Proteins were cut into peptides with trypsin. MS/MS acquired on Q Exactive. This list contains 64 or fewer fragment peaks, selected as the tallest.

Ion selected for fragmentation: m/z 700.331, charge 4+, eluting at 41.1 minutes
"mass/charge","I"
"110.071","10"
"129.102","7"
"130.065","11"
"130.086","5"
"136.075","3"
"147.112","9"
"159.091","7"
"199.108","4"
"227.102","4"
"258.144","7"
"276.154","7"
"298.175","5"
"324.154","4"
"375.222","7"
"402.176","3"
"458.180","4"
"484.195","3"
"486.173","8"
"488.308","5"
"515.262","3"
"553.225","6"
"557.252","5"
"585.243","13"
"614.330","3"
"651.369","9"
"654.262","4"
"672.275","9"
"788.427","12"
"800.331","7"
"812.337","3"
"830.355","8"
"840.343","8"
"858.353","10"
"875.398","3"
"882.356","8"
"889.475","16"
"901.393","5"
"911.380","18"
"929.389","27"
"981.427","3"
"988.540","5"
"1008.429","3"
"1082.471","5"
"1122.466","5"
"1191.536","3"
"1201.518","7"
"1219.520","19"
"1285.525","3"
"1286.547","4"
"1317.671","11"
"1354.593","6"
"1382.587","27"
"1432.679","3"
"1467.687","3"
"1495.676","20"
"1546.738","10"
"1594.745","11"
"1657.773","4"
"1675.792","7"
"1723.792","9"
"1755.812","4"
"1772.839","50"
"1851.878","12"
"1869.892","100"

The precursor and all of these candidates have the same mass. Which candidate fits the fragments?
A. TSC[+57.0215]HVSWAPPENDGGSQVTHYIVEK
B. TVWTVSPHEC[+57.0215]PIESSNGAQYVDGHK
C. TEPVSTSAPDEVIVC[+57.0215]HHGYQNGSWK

TSC[+57.0215]HVSWAPPENDGGSQVTHYIVEK, candidate A. Matched b and y ions: 18 for A, 1 for B and 1 for C.

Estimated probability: 0.90
Peaks accounted for: imm. H at 110.071, y1-H2O at 129.102, y1-NH3 at 130.086, imm. Y at 136.075, y1 at 147.112, imm. W at 159.091, int. PE-CO at 199.108, int. PE at 227.102, y2-H2O at 258.144, y2 at 276.154, int. PPE at 324.154, y3 at 375.222, int. THY at 402.176, a4 at 458.180, int. SC[+57.0215]HV at 484.195, b4 at 486.173, y4 at 488.308, int. THYI at 515.262, int. PPEND at 553.225, a5 at 557.252, b5 at 585.243, y5 at 651.369, b6-H2O at 654.262, b6 at 672.275, y6 at 788.427, a7 at 830.355, b7-H2O at 840.343, b7 at 858.353, y7 at 889.475, a8 at 901.393, b8-H2O at 911.380, b8 at 929.389, y8 at 988.540, b9-H2O at 1008.429, y12 at 1317.671, y14 at 1546.738, y15-H2O at 1657.773, y15 at 1675.792, y16-NH3 at 1755.812, y16 at 1772.839, y17-H2O at 1851.878, y17 at 1869.892